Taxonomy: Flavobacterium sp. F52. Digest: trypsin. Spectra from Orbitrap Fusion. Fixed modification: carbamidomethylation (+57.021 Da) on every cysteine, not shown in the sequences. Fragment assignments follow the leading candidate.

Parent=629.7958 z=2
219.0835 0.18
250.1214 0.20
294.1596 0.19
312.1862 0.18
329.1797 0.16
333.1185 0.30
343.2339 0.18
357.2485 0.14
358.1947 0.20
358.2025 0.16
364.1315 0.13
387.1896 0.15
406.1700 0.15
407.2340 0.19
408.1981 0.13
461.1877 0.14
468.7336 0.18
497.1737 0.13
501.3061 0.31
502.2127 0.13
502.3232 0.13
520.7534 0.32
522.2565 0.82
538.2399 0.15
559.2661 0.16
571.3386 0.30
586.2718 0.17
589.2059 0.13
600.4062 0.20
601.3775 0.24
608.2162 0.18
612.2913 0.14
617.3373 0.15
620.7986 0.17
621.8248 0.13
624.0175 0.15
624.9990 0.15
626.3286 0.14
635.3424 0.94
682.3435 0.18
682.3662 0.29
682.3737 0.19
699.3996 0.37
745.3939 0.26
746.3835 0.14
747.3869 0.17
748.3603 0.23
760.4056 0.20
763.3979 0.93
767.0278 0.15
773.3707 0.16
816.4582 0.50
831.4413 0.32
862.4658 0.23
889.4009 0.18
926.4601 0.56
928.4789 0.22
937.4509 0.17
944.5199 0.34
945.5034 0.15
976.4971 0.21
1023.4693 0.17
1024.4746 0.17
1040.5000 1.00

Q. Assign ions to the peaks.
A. 1040.5000 = y8 | 635.3424 = y5 | 763.3979 = y6 | 522.2565 = y4 | 926.4601 = y7 | 699.3996 = y6-CH4SO | 520.7534 = y8²⁺ | 571.3386 = y5-CH4SO | 333.1185 = b3 | 745.3939 = y6-H2O | 862.4658 = y7-CH4SO | 407.2340 = y3 | 343.2339 = y3-CH4SO | 219.0835 = b2 | 586.2718 = y9²⁺ | 1023.4693 = y8-NH3 | 1024.4746 = y8-NH3+i | 620.7986 = precursor-H2O²⁺ | 406.1700 = int NYQ | 617.3373 = y5-H2O | 746.3835 = y6-NH3

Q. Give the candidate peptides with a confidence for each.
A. SMNYQLDLM[+15.9949]K
Estimated probability: 90%
Not ruled out: none

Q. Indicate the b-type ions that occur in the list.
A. b2 and b3.

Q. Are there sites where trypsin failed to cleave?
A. Zero.

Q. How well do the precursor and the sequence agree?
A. The theoretical m/z is 629.7939, which gives an error of +2.9 ppm.

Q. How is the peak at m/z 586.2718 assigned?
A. The signal at m/z 586.2718 is annotated y9²⁺: the last 9 residues (MNYQLDLMK), charge 2+.